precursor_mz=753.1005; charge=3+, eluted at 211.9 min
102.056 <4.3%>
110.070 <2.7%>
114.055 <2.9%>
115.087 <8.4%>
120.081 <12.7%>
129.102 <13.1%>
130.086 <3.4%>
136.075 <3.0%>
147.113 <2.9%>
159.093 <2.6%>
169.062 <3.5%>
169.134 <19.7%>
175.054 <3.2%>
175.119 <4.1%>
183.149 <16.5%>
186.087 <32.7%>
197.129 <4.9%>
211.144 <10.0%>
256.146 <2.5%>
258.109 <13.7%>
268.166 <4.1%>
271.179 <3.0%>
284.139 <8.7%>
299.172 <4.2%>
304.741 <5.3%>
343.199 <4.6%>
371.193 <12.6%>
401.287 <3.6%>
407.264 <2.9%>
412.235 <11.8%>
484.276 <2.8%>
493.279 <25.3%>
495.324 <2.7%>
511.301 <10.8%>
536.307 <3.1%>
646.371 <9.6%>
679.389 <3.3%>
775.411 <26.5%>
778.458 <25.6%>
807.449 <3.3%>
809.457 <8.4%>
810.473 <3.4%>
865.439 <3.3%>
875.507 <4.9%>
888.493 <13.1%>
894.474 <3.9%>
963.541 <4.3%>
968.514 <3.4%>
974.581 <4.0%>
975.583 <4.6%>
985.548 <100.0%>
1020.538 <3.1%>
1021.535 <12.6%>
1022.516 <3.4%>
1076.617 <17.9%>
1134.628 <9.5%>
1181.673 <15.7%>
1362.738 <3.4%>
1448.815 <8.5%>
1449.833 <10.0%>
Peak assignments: 175.119 -> y_1 +R, 401.287 -> y_3 +IL, 646.371 -> y_5 +NM, 775.411 -> y_6 +E, 888.493 -> y_7 +I, 985.548 -> y_8 +P, 493.279 -> y_8^2, 1181.673 -> y_10 +PV, 1448.815 -> y_13 +PGL, 186.087 -> b_2 +AN, 299.172 -> b_3 +I, 809.457 -> b_7, 963.541 -> b_9 +PG, 1076.617 -> b_10 +L, 968.514 -> y_8-NH3, 484.276 -> y_8-H2O^2, 169.062 -> b_2-NH3, 271.179 -> a_3, 169.134 -> int VP-CO, 183.149 -> int IP-CO, 197.129 -> int VP, 211.144 -> int IP, 256.146 -> int PW-CO, 268.166 -> int PGL, 284.139 -> int PW, 407.264 -> int LPVP, 412.235 -> int PWK, 511.301 -> int PWKV, 536.307 -> int PVPIE, 102.056 -> imm E, 159.093 -> imm W
Matches: {"ANIPWKVPGLPVPIENMILR": "99%"}
Chemical formula: C106H173N27O25S; Monoisotopic mass: 2256.2817 Da; Mass error: -0.9 ppm; Explained intensity: 67%; Backbone bonds with an ion: 11 of 19; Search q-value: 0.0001; Neutral mass: 2256.280 Da; Order not shown by the fragments: A1-N2, P4-V7, P8-G9, P11-V12, N16-M17

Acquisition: Cleavage enzyme: trypsin. Acquisition instrument: Q Exactive.